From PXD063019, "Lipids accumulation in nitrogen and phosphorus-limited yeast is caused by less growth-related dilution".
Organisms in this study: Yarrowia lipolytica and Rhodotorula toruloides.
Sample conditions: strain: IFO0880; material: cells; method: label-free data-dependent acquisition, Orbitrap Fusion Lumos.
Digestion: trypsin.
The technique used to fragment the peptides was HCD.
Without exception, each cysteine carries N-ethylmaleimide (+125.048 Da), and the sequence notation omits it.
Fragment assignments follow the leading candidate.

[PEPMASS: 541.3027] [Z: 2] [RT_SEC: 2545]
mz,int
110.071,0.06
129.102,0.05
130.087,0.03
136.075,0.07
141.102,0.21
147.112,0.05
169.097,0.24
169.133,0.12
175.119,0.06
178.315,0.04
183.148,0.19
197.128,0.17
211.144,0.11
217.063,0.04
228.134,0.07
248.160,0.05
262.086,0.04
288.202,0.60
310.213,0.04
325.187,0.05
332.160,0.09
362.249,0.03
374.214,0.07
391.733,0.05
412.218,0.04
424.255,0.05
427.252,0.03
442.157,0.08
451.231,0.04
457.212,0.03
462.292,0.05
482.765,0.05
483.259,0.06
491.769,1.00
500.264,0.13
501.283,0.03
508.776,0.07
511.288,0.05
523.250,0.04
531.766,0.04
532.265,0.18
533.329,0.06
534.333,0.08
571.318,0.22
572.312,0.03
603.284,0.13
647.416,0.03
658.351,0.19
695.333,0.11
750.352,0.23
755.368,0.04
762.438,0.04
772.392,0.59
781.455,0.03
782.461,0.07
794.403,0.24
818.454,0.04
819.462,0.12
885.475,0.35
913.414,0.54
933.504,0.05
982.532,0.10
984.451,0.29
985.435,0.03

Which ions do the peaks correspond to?
- 141.102: PA-CO internal
- 169.097: PA internal
- 169.133: a2
- 175.119: y1
- 183.148: PI-CO internal
- 197.128: b2
- 211.144: PI internal
- 228.134: IN internal
- 288.202: y2
- 310.213: b3
- 325.187: PIN internal
- 412.218: PINS internal
- 424.255: b4
- 482.765: y9-H2O++
- 483.259: y9-NH3++
- 491.769: y9++
- 511.288: b5
- 571.318: y5
- 658.351: y6
- 755.368: y7-NH3
- 772.392: y7
- 794.403: b8
- 885.475: y8
- 982.532: y9

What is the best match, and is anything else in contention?
  VPINSPADLR, confident, 99%

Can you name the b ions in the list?
b2, b3, b4, b5 and b8.

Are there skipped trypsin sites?
Zero.